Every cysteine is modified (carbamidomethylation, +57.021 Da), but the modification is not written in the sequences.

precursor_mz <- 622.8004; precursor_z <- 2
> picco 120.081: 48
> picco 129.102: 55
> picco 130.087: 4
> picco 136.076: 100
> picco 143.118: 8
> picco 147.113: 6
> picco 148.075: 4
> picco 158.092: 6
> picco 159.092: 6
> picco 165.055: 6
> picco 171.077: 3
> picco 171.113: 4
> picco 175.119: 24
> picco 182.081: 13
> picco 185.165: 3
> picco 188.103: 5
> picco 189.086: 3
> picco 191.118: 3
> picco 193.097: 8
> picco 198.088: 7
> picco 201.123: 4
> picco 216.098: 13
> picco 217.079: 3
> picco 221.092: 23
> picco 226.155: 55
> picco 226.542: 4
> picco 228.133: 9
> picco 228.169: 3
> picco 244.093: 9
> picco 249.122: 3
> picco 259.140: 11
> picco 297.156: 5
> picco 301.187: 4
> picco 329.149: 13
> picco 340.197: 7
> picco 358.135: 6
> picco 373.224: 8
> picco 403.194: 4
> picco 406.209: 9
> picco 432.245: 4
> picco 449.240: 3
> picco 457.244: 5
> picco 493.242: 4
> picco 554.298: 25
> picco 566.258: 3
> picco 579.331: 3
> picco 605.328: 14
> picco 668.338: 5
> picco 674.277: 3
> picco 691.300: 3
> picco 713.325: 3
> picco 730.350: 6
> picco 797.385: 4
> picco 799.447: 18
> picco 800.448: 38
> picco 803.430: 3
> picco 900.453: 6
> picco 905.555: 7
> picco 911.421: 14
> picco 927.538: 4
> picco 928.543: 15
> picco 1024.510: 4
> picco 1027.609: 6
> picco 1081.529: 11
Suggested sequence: YGINENPKFY
Confidence: firm, 99%
Mods: none
Chemical formula: C59H81N13O17
Mass error: -0.9 ppm
Intensity explained: 41%
Backbone bonds with an ion: 9 of 9
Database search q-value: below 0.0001
Source protein: Dipeptidyl aminopeptidase/acylaminoacyl peptidase (Ferpe_1527, H9UDK2)
Measured neutral mass: 1243.586 Da
Assignments:
> picco 120.081: 48 = Imm-F
> picco 129.102: 55 = ?
> picco 130.087: 4 = ?
> picco 136.076: 100 = Imm-Y
> picco 143.118: 8 = ?
> picco 147.113: 6 = ?
> picco 148.075: 4 = ?
> picco 158.092: 6 = ?
> picco 159.092: 6 = ?
> picco 165.055: 6 = ?
> picco 171.077: 3 = ?
> picco 171.113: 4 = ?
> picco 175.119: 24 = ?
> picco 182.081: 13 = y_1
> picco 185.165: 3 = ?
> picco 188.103: 5 = ?
> picco 189.086: 3 = ?
> picco 191.118: 3 = ?
> picco 193.097: 8 = a_2
> picco 198.088: 7 = ?
> picco 201.123: 4 = ?
> picco 216.098: 13 = ?
> picco 217.079: 3 = ?
> picco 221.092: 23 = b_2
> picco 226.155: 55 = ?
> picco 226.542: 4 = ?
> picco 228.133: 9 = ?
> picco 228.169: 3 = ?
> picco 244.093: 9 = ?
> picco 249.122: 3 = ?
> picco 259.140: 11 = ?
> picco 297.156: 5 = ?
> picco 301.187: 4 = ?
> picco 329.149: 13 = y_2
> picco 340.197: 7 = int. NPK
> picco 358.135: 6 = int. NEN
> picco 373.224: 8 = int. PKF
> picco 403.194: 4 = ?
> picco 406.209: 9 = ?
> picco 432.245: 4 = ?
> picco 449.240: 3 = ?
> picco 457.244: 5 = y_3
> picco 493.242: 4 = ?
> picco 554.298: 25 = y_4
> picco 566.258: 3 = ?
> picco 579.331: 3 = ?
> picco 605.328: 14 = ?
> picco 668.338: 5 = y_5
> picco 674.277: 3 = b_6-NH3
> picco 691.300: 3 = b_6
> picco 713.325: 3 = ?
> picco 730.350: 6 = ?
> picco 797.385: 4 = y_6
> picco 799.447: 18 = ?
> picco 800.448: 38 = ?
> picco 803.430: 3 = ?
> picco 900.453: 6 = ?
> picco 905.555: 7 = ?
> picco 911.421: 14 = y_7
> picco 927.538: 4 = ?
> picco 928.543: 15 = ?
> picco 1024.510: 4 = y_8
> picco 1027.609: 6 = ?
> picco 1081.529: 11 = y_9

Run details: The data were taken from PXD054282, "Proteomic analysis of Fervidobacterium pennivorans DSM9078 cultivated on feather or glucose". Organism of origin: Fervidobacterium pennivorans DSM 9078. Conditions of this sample: strain: DSM 9078; genome: CP003260. Proteins were subjected to digestion with trypsin. Analysis was carried out on Orbitrap Exploris 480.